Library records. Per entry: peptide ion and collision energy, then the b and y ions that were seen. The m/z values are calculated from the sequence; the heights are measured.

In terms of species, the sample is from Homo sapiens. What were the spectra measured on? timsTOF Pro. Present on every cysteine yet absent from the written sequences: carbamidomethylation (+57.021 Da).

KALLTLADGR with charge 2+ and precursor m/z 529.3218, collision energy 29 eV
{232.140, 100} [y2]
{313.223, 56} [b3]
{347.167, 11} [y3]
{426.307, 44} [b4]
{527.355, 51} [b5]
{531.289, 62} [y5]
{632.336, 40} [y6]
{640.439, 55} [b6]
{745.420, 67} [y7]
{858.504, 11} [y8]
{929.541, 59} [y9]

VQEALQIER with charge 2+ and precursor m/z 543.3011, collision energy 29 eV
{357.177, 42} [b3]
{417.246, 33} [y3]
{428.214, 100} [b4]
{545.304, 26} [y4]
{658.388, 36} [y5]
{669.357, 17} [b6]
{729.425, 44} [y6]

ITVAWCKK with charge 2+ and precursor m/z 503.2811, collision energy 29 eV
{435.238, 68} [y3]
{621.318, 100} [y4]
{692.355, 17} [y5]
{791.423, 27} [y6]
{892.471, 62} [y7]

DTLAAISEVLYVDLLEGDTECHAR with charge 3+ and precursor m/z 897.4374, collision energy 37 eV
{217.082, 81} [b2]
{246.156, 41} [y2]
{330.166, 47} [b3]
{401.203, 53} [b4]
{472.240, 39} [b5]
{537.717, 35} [y9 2+]
{543.246, 39} [y4]
{585.324, 39} [b6]
{672.288, 36} [y5]
{672.356, 21} [b7]
{895.923, 100} [y15 2+]
{945.384, 89} [y8]
{1009.978, 37} [y17 2+]
{1053.494, 87} [y18 2+]
{1074.427, 41} [y9]
{1110.036, 44} [y19 2+]
{1145.555, 53} [y20 2+]
{1181.073, 41} [y21 2+]
{1187.511, 26} [y10]
{1237.615, 44} [y22 2+]
{1300.595, 22} [y11]
{1415.622, 35} [y12]
{1514.690, 44} [y13]
{1677.754, 21} [y14]

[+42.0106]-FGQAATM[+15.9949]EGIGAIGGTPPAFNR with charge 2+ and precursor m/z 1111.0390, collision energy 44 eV
{701.373, 85} [y6]
{802.421, 24} [y7]
{859.442, 85} [y8]
{916.464, 98} [y9]
{1029.548, 54} [y10]
{1157.606, 100} [y12]
{1270.690, 24} [y13]

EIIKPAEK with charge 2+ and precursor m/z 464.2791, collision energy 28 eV
{243.134, 48} [b2]
{276.155, 25} [y2]
{347.193, 26} [y3]
{444.245, 100} [y4]
{572.340, 55} [y5]
{652.403, 32} [b6]
{685.424, 37} [y6]
{781.445, 29} [b7]
{798.508, 6} [y7]

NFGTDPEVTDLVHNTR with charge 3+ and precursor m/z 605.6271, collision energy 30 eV
{262.119, 39} [b2]
{390.210, 38} [y3]
{527.268, 87} [y4]
{527.786, 24} [y9 2+]
{535.215, 8} [b5]
{592.307, 11} [y10 2+]
{626.337, 82} [y5]
{640.833, 100} [y11 2+]
{698.347, 41} [y12 2+]
{739.421, 38} [y6]
{748.871, 45} [y13 2+]
{770.357, 29} [b14 2+]
{777.381, 63} [y14 2+]
{854.448, 18} [y7]
{955.496, 73} [y8]
{1054.564, 46} [y9]
{1183.607, 27} [y10]
{1280.659, 19} [y11]

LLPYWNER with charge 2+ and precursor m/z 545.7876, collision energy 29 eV
{324.228, 38} [b3]
{418.204, 30} [y3]
{487.292, 27} [b4]
{604.284, 100} [y4]
{673.371, 38} [b5]
{767.347, 27} [y5]
{864.400, 27} [y6]

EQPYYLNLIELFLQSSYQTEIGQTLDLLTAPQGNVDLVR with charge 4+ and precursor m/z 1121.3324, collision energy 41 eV
{499.275, 85} [y9 2+]
{518.225, 77} [b4]
{534.793, 15} [y10 2+]
{681.288, 65} [b5]
{772.431, 39} [y7]
{997.543, 100} [y9]
{1012.063, 69} [y19 2+]
{1068.580, 82} [y10]
{1134.583, 35} [b9]
{1169.627, 66} [y11]
{1263.626, 69} [b10]
{1282.711, 79} [y12]
{1359.701, 87} [y25 2+]
{1376.710, 40} [b11]
{1423.730, 18} [y26 2+]

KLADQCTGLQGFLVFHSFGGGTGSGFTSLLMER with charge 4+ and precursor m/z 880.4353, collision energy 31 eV
{304.162, 37} [y2]
{425.229, 47} [y7 2+]
{428.250, 18} [b4]
{435.202, 79} [y3]
{437.708, 35} [b8 2+]
{498.763, 51} [y8 2+]
{527.273, 31} [y9 2+]
{548.286, 100} [y4]
{570.790, 29} [y10 2+]
{586.790, 9} [b11 2+]
{599.300, 43} [y11 2+]
{649.824, 7} [y12 2+]
{660.324, 33} [b12 2+]
{661.370, 27} [y5]
{716.866, 28} [b13 2+]
{735.356, 31} [y15 2+]
{748.402, 72} [y6]
{766.401, 30} [b14 2+]
{817.387, 24} [b7]
{839.935, 7} [b15 2+]
{849.450, 65} [y7]
{874.409, 48} [b8]
{908.464, 35} [b16 2+]
{987.493, 33} [b9]
{994.470, 37} [y19 2+]
{996.518, 7} [y8]
{1025.514, 36} [b18 2+]
{1044.004, 15} [y20 2+]
{1053.540, 32} [y9]
{1054.025, 27} [b19 2+]
{1082.536, 14} [b20 2+]
{1100.546, 26} [y21 2+]
{1111.047, 7} [b21 2+]
{1115.551, 49} [b10]
{1140.572, 6} [y10]
{1161.570, 40} [b22 2+]
{1172.573, 28} [b11]
{1190.081, 29} [b23 2+]
{1197.593, 31} [y11]
{1202.591, 25} [y23 2+]
{1233.597, 48} [b24 2+]
{1262.108, 7} [b25 2+]
{1266.621, 14} [y24 2+]
{1298.641, 28} [y12]
{1319.641, 23} [b12]
{1323.163, 27} [y25 2+]
{1335.642, 33} [b26 2+]
{1386.166, 13} [b27 2+]

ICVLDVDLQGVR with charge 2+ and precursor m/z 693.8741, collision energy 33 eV
{274.122, 86} [b2]
{331.209, 100} [y3]
{373.190, 91} [b3]
{486.274, 23} [b4]
{572.352, 81} [y5]
{601.301, 29} [b5]
{687.378, 11} [y6]
{786.447, 68} [y7]
{901.474, 37} [y8]
{1014.558, 52} [y9]
{1113.626, 85} [y10]
{1212.629, 46} [b11]
{1273.657, 68} [y11]

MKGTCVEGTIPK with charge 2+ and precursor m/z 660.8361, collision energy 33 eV
{244.166, 100} [y2]
{515.319, 79} [y5]
{644.361, 90} [y6]
{677.311, 13} [b6]
{743.430, 38} [y7]
{964.423, 66} [b9]
{1061.530, 26} [y10]
{1189.625, 49} [y11]

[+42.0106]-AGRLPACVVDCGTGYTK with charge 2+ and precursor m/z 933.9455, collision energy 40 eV
{411.224, 16} [y3]
{440.262, 34} [b4]
{468.245, 100} [y4]
{569.293, 24} [y5]
{786.345, 66} [y7]
{867.451, 78} [b8]
{901.372, 61} [y8]
{966.519, 57} [b9]
{1000.440, 68} [y9]
{1081.546, 55} [b10]
{1399.646, 70} [b13]
{1456.667, 12} [b14]
{1619.730, 12} [b15]

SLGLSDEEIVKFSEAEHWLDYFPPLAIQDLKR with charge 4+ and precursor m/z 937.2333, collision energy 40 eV
{531.325, 59} [y4]
{575.851, 100} [y10 2+]
{649.385, 80} [y11 2+]
{659.383, 65} [y5]
{702.330, 42} [b7]
{772.468, 61} [y6]
{788.430, 79} [y13 2+]
{843.505, 22} [y7]
{936.455, 29} [b17 2+]
{938.012, 35} [y15 2+]
{956.589, 60} [y8]
{1029.494, 10} [b18 2+]
{1043.526, 53} [b10]
{1053.641, 35} [y9]
{1143.550, 42} [b20 2+]
{1150.694, 38} [y10]
{1214.618, 10} [y20 2+]
{1225.082, 96} [b21 2+]
{1297.763, 10} [y11]
{1298.616, 54} [b22 2+]
{1318.689, 22} [b12]
{1352.200, 39} [y22 2+]